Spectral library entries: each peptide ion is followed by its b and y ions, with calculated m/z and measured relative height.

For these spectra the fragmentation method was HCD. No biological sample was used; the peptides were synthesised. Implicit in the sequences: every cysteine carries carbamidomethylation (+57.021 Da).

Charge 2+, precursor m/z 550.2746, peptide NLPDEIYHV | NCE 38
[118.086 16] y1
[228.134 20] b2
[255.145 100] y2
[418.208 41] y3
[660.335 14] y5
[775.362 24] y6
[872.415 34] y7

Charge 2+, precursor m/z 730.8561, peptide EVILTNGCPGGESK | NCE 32
[147.113 14] y1
[229.118 82] b2
[234.145 22] y2
[342.202 37] b3
[363.187 2] y3
[420.209 5] y4
[453.193 1] y9²⁺
[455.286 4] b4
[477.230 4] y5
[503.717 2] y10²⁺
[560.259 3] y11²⁺
[574.283 100] y6
[734.314 11] y7
[791.335 31] y8
[905.378 36] y9
[1006.426 62] y10
[1119.510 31] y11
[1232.594 11] y12

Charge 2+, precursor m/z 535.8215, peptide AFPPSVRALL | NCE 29
[132.102 3] y1
[219.113 3] b2
[245.186 1] y2
[316.166 1] b3
[378.242 8] y7²⁺
[426.769 100] y8²⁺
[658.425 2] y6
[755.477 15] y7
[852.530 12] y8
[939.541 1] b9

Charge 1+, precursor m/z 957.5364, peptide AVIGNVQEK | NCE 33
[147.113 9] y1
[171.113 28] b2
[276.155 21] y2
[284.197 18] b3
[341.218 16] b4
[404.214 77] y3
[455.261 59] b5
[503.282 74] y4
[554.330 62] b6
[617.325 33] y5
[674.347 100] y6
[682.388 9] b7
[787.431 74] y7
[811.431 11] b8
[886.499 6] y8

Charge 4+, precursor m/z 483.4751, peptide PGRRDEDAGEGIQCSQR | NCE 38
[155.081 15] b2
[175.119 23] y1
[291.659 9] b5²⁺
[303.178 7] y2
[390.210 22] y3
[413.694 25] b7²⁺
[449.212 4] b8²⁺
[477.723 18] b9²⁺
[542.244 22] b10²⁺
[550.240 37] y4
[570.755 100] b11²⁺
[627.297 14] b12²⁺
[678.299 24] y5

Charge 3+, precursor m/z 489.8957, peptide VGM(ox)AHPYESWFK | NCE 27
[147.113 4] y1
[157.097 3] b2
[256.618 1] b5²⁺
[294.181 5] y2
[478.729 13] y7²⁺
[512.229 3] b5
[547.259 5] y8²⁺
[567.293 3] y4
[582.777 4] y9²⁺
[656.295 12] y10²⁺
[684.806 100] y11²⁺
[696.335 3] y5
[859.398 3] y6
[956.451 18] y7
[988.419 1] b9
[1093.510 2] y8
[1164.547 1] y9
[1174.499 1] b10

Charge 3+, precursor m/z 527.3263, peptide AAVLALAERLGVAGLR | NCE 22
[143.081 11] b2
[242.150 31] b3
[345.224 4] y3
[355.234 15] b4
[416.262 5] y4
[421.272 3] y8²⁺
[426.271 12] b5
[448.272 13] b9²⁺
[485.793 16] y9²⁺
[504.814 2] b10²⁺
[515.330 3] y5
[521.312 46] y10²⁺
[533.324 5] b11²⁺
[539.355 8] b6
[572.352 8] y6
[577.854 58] y11²⁺
[582.859 4] b12²⁺
[613.372 100] y12²⁺
[669.914 88] y13²⁺
[719.449 33] y14²⁺
[754.967 4] y15²⁺
[895.536 2] b9

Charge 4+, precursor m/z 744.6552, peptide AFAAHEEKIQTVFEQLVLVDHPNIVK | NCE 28
[147.113 60] y1
[219.113 50] b2
[246.181 24] y2
[290.150 42] b3
[354.214 35] y6²⁺
[361.187 14] b4
[411.727 17] y7²⁺
[442.717 6] b8²⁺
[461.261 16] y8²⁺
[498.246 29] b5
[499.259 22] b9²⁺
[517.803 43] y9²⁺
[534.603 4] b14³⁺
[563.288 28] b10²⁺
[567.338 21] y10²⁺
[577.290 21] b15³⁺
[613.812 26] b11²⁺
[614.984 12] b16³⁺
[627.289 13] b6
[648.007 21] b17³⁺
[663.346 31] b12²⁺
[707.420 45] y6
[736.880 20] b13²⁺
[752.430 19] y13²⁺
[756.331 13] b7
[783.777 12] y20³⁺
[801.402 32] b14²⁺
[802.753 10] b21³⁺
[822.447 64] y7
[825.964 68] y14²⁺
[826.792 14] y21³⁺
[865.431 100] b15²⁺
[872.478 73] y22³⁺
[873.118 74] b23³⁺
[875.499 34] y15²⁺
[884.426 23] b8
[910.813 41] b24³⁺
[919.836 34] y24³⁺
[921.515 71] y8
[921.973 95] b16²⁺
[926.022 55] y16²⁺
[971.507 36] b17²⁺
[990.052 25] y17²⁺
[1028.049 21] b18²⁺
[1034.599 89] y9
[1133.668 23] y10

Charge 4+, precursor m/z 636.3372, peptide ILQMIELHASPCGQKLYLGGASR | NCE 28
[175.119 3] y1
[227.175 40] b2
[262.151 1] y2
[355.234 17] b3
[390.210 4] y4
[418.735 2] y8²⁺
[447.231 15] y5
[469.578 5] y13³⁺
[482.782 2] y9²⁺
[486.274 3] b4
[560.315 13] y6
[567.955 4] y16³⁺
[568.810 10] b10²⁺
[605.649 7] y17³⁺
[607.323 3] b16³⁺
[648.663 13] y18³⁺
[655.338 4] y12²⁺
[686.358 26] y19³⁺
[703.864 21] y13²⁺
[723.378 17] y7
[730.038 79] y20³⁺
[747.380 14] y14²⁺
[772.724 100] y21³⁺
[782.899 18] y15²⁺
[789.892 4] b14²⁺
[810.419 47] y22³⁺
[836.462 15] y8
[851.428 20] y16²⁺
[907.970 5] y17²⁺
[972.491 8] y18²⁺
[1029.033 8] y19²⁺

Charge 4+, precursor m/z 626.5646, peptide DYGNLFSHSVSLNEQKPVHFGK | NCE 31
[147.113 5] y1
[204.134 10] y2
[279.098 24] b2
[336.119 5] b3
[342.695 1] y6²⁺
[351.203 14] y3
[406.742 2] y7²⁺
[450.162 2] b4
[470.772 3] y8²⁺
[488.262 7] y4
[535.293 1] y9²⁺
[563.246 2] b5
[569.637 9] y15³⁺
[592.315 6] y10²⁺
[598.648 7] y16³⁺
[647.671 19] y17³⁺
[648.857 2] y11²⁺
[684.383 33] y6
[685.365 27] y18³⁺
[692.373 10] y12²⁺
[718.352 3] b19³⁺
[723.380 11] y19³⁺
[741.907 5] y13²⁺
[742.387 100] y20³⁺
[785.423 12] y14²⁺
[796.741 2] y21³⁺
[812.478 7] y7
[853.952 10] y15²⁺
[897.468 15] y16²⁺
[940.536 2] y8
[971.003 11] y17²⁺
[1027.545 2] y18²⁺
[1183.622 2] y10

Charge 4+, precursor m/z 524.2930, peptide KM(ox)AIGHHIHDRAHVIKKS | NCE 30
[106.050 32] y1
[234.145 26] y2
[396.203 40] b7²⁺
[452.745 40] b8²⁺
[480.944 87] y12³⁺
[540.616 34] b14³⁺
[578.311 28] b15³⁺
[595.841 68] y10²⁺
[607.011 38] y16³⁺
[621.009 78] b16³⁺
[652.383 50] y11²⁺
[654.339 46] b6
[656.023 100] y17³⁺

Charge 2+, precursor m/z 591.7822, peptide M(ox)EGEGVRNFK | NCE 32
[147.113 26] y1
[277.085 49] b2
[294.181 13] y2
[334.107 18] b3
[360.711 7] y6²⁺
[388.174 1] b7²⁺
[408.224 8] y3
[425.233 3] y7²⁺
[445.195 7] b8²⁺
[453.743 48] y8²⁺
[463.149 11] b4
[518.265 18] y9²⁺
[520.171 2] b5
[564.325 25] y4
[619.239 1] b6
[663.394 10] y5
[720.415 64] y6
[775.340 4] b7
[849.458 19] y7
[906.479 100] y8
[1035.522 19] y9